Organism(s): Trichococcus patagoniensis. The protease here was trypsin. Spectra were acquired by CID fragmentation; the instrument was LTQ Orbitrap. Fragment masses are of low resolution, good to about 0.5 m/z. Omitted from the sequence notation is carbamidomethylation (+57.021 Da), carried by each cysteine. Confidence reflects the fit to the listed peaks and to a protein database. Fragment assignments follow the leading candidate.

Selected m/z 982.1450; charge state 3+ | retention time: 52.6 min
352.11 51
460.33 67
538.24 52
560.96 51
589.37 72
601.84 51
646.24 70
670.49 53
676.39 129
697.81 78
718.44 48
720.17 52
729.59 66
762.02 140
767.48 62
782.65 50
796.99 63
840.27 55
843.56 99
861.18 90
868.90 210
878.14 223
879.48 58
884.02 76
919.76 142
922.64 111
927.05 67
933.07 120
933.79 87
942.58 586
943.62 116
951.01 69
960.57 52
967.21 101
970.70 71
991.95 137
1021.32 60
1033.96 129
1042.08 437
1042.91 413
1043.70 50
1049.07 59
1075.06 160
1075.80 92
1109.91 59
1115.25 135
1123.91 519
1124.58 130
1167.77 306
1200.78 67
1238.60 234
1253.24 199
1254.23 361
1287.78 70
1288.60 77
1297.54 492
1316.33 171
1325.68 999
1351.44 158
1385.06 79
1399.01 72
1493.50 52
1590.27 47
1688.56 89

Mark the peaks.
460.33 = y4+ | 589.37 = y5+ +E | 718.44 = y6+ +E | 1075.80 = y9+ +PFL | 538.24 = y9++ | 1238.60 = y10+ +Y | 1351.44 = y11+ +I | 676.39 = y11++ | 560.96 = y15+++ | 868.90 = y16++ +G | 942.58 = y17++ +F | 991.95 = y18++ +V | 1042.08 = y19++ +T | 1123.91 = y20++ +Y | 1167.77 = y21++ +S | 1297.54 = y24++ +SGD | 1325.68 = y25++ +G | 352.11 = b3+ +FFG | 861.18 = b8+ | 762.02 = b15++ | 960.57 = y8-H2O+ | 1115.25 = y20-H2O++ | 1033.96 = y19-H2O++ or y19-NH3++

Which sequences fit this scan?
FFGSGDSYTVFGDAAAIYPFLEENKAK
P(correct): 99%

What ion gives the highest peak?
Assignment for m/z 1325.68: y25++, i.e. the last 25 residues (GSGDSYTVFGDAAAIYPFLEENKAK), charge 2+.